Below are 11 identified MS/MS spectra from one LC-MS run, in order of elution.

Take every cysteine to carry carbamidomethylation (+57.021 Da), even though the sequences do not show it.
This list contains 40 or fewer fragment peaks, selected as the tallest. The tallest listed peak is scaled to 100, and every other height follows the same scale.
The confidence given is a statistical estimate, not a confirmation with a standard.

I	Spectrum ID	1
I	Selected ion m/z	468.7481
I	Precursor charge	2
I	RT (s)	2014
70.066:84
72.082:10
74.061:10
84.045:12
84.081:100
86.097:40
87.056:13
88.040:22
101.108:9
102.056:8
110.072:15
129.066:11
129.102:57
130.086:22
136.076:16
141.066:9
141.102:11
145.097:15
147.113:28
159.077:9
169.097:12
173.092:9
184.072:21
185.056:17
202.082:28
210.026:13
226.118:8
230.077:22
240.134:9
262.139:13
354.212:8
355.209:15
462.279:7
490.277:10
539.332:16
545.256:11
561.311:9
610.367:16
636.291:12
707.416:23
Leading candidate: NDPAALHAK
Reliability: 0.99
Other contenders: nothing close
Annotation: immonium K-NH3 at 84.081, immonium P at 70.066, y1-H2O at 129.102, immonium L/I at 86.097, a2 at 202.082, y1 at 147.113, y7 at 707.416, immonium D at 88.040, y1-NH3 at 130.086, b2 at 230.077, y6 at 610.367, y5 at 539.332, y3 at 355.209, immonium H at 110.072, a1 at 87.056, int(PA) at 169.097, int(PA-CO) at 141.102, int(PAALH) at 490.277, int(PAALHA) at 561.311, int(PAA) at 240.134, immonium K at 101.108, y7++ at 354.212

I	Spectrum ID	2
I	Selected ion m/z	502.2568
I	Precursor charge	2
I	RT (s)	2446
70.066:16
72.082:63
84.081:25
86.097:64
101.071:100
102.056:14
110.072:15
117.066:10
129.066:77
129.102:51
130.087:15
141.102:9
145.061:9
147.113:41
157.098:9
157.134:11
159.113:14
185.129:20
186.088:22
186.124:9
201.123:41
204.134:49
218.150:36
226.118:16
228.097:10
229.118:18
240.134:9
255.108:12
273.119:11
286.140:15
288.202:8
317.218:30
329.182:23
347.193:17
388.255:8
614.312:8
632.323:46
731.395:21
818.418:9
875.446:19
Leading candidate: GAGSVEGVEAK
Reliability: 0.99
Other contenders: nothing close
Annotation: a2 at 101.071, b2 at 129.066, immonium V at 72.082, y1-H2O at 129.102, y6 at 632.323, y1 at 147.113, y2-NH3 at 201.123, y2 at 218.150, immonium K-NH3 at 84.081, y3-H2O at 329.182, b3 at 186.088, y7 at 731.395, y9 at 875.446, int(VE) at 229.118, y3 at 347.193, y1-NH3 at 130.087, int(VEG) at 286.140, immonium E at 102.056, b4-H2O at 255.108, b4 at 273.119, int(GS-CO) at 117.066, int(GS) at 145.061, y8 at 818.418, int(GV) at 157.098, y6-H2O at 614.312

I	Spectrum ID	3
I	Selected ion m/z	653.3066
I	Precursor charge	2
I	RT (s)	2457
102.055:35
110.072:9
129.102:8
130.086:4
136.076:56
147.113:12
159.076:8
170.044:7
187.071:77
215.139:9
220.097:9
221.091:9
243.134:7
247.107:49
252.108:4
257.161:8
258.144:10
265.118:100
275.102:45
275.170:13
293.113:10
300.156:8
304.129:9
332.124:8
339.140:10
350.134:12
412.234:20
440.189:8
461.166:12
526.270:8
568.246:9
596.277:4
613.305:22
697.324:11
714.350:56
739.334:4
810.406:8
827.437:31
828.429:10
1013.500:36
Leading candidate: EYGELTSNHQK
Reliability: 0.99
Other contenders: nothing close
Annotation: a2 at 265.118, int(GE) at 187.071, immonium Y at 136.076, y6 at 714.350, b2-H2O at 275.102, y9 at 1013.500, a1 at 102.055, y7 at 827.437, y5 at 613.305, y3 at 412.234, y2 at 275.170, b4-H2O at 461.166, b3 at 350.134, y1 at 147.113, y6-NH3 at 697.324, y2-NH3 at 258.144, b2 at 293.113, int(SNH) at 339.140, immonium H at 110.072, int(YG) at 221.091, int(LT) at 215.139, int(GEL) at 300.156, int(TSNH) at 440.189, y4 at 526.270, b3-H2O at 332.124, y2-H2O at 257.161, int(GE-CO) at 159.076, y7-NH3 at 810.406, y1-H2O at 129.102, int(EL) at 243.134, y5-NH3 at 596.277, y1-NH3 at 130.086, int(NH) at 252.108

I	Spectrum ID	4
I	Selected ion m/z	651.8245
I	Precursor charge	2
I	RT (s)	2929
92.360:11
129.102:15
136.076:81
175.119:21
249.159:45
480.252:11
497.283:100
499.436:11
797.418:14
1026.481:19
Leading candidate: LYNDSNVPPQR
Reliability: 0.90
Other contenders: nothing close
Annotation: y4 at 497.283, immonium Y at 136.076, a2 at 249.159, y1 at 175.119, y9 at 1026.481, y7 at 797.418, y4-NH3 at 480.252

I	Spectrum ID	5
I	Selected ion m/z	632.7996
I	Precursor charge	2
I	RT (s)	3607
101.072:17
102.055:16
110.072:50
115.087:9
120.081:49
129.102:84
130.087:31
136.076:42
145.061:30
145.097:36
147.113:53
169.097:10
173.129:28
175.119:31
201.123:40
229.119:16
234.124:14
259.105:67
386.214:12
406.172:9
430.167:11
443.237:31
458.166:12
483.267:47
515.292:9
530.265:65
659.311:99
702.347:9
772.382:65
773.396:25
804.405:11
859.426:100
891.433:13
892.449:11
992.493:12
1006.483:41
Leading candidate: SGNFSIESGPNR
Reliability: 0.99
Other contenders: nothing close
Annotation: y8 at 859.426, y6 at 659.311, b3 at 259.105, y5 at 530.265, immonium F at 120.081, y9 at 1006.483, int(SI) at 201.123, y1 at 175.119, y4 at 443.237, b2 at 145.061, int(SI-CO) at 173.129, immonium E at 102.055, y3 at 386.214, b4 at 406.172

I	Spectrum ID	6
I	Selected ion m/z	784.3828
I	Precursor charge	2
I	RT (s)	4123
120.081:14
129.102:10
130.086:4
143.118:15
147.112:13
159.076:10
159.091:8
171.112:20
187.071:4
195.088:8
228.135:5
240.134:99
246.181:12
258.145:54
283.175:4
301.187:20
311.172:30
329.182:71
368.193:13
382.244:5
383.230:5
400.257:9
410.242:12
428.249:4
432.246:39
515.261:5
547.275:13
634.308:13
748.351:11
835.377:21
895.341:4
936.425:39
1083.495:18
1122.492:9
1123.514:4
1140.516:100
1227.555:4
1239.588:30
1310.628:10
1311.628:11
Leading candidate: GTVAVGFTSNSDGEVK
Reliability: 0.99
Other contenders: nothing close
Annotation: y11 at 1140.516, b3-H2O at 240.134, b4 at 329.182, b3 at 258.145, y4 at 432.246, y9 at 936.425, b4-H2O at 311.172, y12 at 1239.588, y8 at 835.377, int(VA) at 171.112, a4 at 301.187, y10 at 1083.495, int(VA-CO) at 143.118, immonium F at 120.081, y5 at 547.275, y6 at 634.308, y1 at 147.112, y2 at 246.181, b5-H2O at 410.242, y7 at 748.351, y13 M+1 at 1311.628, b2 at 159.076, y13 at 1310.628, y1-H2O at 129.102, a5 at 400.257, y11-H2O at 1122.492, int(AVG) at 228.135, int(GE) at 187.071, y1-NH3 at 130.086, b5 at 428.249

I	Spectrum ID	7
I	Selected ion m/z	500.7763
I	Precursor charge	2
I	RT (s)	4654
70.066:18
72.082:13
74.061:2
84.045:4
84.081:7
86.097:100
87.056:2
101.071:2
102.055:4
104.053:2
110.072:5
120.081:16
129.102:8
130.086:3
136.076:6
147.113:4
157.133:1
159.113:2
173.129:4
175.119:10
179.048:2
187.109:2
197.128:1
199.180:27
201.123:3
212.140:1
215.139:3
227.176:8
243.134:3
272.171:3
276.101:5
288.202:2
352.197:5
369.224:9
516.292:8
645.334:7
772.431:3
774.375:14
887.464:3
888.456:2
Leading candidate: ILEEFPPR
Reliability: 0.99
Other contenders: nothing close
Annotation: immonium L/I at 86.097, a2 at 199.180, immonium P at 70.066, immonium F at 120.081, y6 at 774.375, y1 at 175.119, y3 at 369.224, b2 at 227.176, y4 at 516.292, y5 at 645.334, y3-NH3 at 352.197, immonium E-H2O at 84.045, immonium E at 102.055, y7 at 887.464, y2 at 272.171, int(LE-CO) at 215.139, int(LE) at 243.134

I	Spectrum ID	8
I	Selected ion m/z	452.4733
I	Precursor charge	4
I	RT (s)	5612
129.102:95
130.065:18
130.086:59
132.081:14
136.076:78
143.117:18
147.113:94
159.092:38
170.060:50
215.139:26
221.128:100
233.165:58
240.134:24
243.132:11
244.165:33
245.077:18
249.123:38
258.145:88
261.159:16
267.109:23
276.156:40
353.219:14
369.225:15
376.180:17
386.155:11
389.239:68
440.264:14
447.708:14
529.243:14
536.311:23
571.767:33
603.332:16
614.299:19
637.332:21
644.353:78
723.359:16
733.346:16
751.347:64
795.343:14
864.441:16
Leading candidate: TFVHEHIYDEFLEK
Reliability: 0.99
Other contenders: nothing close
Annotation: a2 at 221.128, y1-H2O at 129.102, y1 at 147.113, y2-H2O at 258.145, immonium Y at 136.076, y3 at 389.239, b6 at 751.347, y1-NH3 at 130.086, int(FL-CO) at 233.165, y2 at 276.156, b2 at 249.123, b9++ at 571.767, y4 at 536.311, int(HE) at 267.109, b5 at 614.299, int(DE) at 245.077, b6++ at 376.180, int(FL) at 261.159, b6-H2O at 733.346, b7 at 864.441, a6 at 723.359, int(HIYD) at 529.243, b4++ at 243.132

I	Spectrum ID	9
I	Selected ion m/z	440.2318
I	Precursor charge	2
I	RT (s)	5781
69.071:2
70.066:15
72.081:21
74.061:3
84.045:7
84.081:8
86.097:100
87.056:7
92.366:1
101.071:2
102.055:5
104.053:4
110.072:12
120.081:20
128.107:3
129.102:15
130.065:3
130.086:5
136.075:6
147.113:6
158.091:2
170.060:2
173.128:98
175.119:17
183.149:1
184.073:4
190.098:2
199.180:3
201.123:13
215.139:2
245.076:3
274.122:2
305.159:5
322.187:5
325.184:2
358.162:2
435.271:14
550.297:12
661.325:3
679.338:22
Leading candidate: SLEDIFR
Reliability: 0.95
Other contenders: nothing close
Annotation: immonium L/I at 86.097, a2 at 173.128, y5 at 679.338, immonium F at 120.081, y1 at 175.119, y3 at 435.271, b2 at 201.123, y4 at 550.297, immonium E-H2O at 84.045, immonium E at 102.055, y2-NH3 at 305.159, y2 at 322.187, y5-H2O at 661.325, int(ED) at 245.076, int(LED) at 358.162, y1-NH3 at 158.091

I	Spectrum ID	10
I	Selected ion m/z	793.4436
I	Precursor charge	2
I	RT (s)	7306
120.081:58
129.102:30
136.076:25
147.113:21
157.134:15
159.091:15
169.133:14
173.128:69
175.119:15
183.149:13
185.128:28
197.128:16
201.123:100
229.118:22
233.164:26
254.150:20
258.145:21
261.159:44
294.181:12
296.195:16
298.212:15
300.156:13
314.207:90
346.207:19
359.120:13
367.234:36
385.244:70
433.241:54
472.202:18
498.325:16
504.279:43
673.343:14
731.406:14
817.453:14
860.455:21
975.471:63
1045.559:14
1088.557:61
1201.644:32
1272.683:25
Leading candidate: SLLALLDENIASAQK
Reliability: 0.99
Other contenders: nothing close
Annotation: b2 at 201.123, b3 at 314.207, b4 at 385.244, a2 at 173.128, y9 at 975.471, y10 at 1088.557, y4 at 433.241, y5 at 504.279, b4-H2O at 367.234, y11 at 1201.644, y1-H2O at 129.102, int(LA) at 185.128, y12 at 1272.683, int(LD) at 229.118, y2-NH3 at 258.145, y8 at 860.455, y1 at 147.113, y3 at 346.207, int(LDEN) at 472.202, b5 at 498.325, b3-H2O at 296.195, int(LLA) at 298.212, int(LA-CO) at 157.134, y7 at 731.406, int(DEN) at 359.120

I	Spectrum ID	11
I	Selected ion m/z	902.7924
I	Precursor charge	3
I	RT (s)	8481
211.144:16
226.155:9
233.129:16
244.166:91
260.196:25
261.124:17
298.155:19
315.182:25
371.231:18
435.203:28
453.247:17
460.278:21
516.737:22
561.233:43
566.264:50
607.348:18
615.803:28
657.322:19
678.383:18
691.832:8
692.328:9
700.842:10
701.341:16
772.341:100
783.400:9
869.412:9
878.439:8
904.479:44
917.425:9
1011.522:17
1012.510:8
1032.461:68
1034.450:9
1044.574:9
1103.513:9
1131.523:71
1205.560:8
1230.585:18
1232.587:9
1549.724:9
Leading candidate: RPASNMDPYVVTSMIADTTILWKP
Reliability: 0.90
Other contenders: nothing close
Annotation: b7 at 772.341, y2 at 244.166, b10 at 1131.523, b9 at 1032.461, b10++ at 566.264, b8++ at 435.203, b11++ at 615.803, int(WK) at 315.182, b9++ at 516.737, b6 at 657.322, b11 at 1230.585, int(PY) at 261.124, int(PY-CO) at 233.129, b13-H2O++ M+1 at 701.341, b13-H2O++ at 700.842, b14 at 1549.724, y9 at 1044.574, y2-H2O at 226.155

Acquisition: The sample originates from Glycine max. Sample details: material: leaf; setting: growth chamber, vermiculite; time: 28 days after planting. Proteins were proteolysed with trypsin. The instrument used was Q Exactive HF.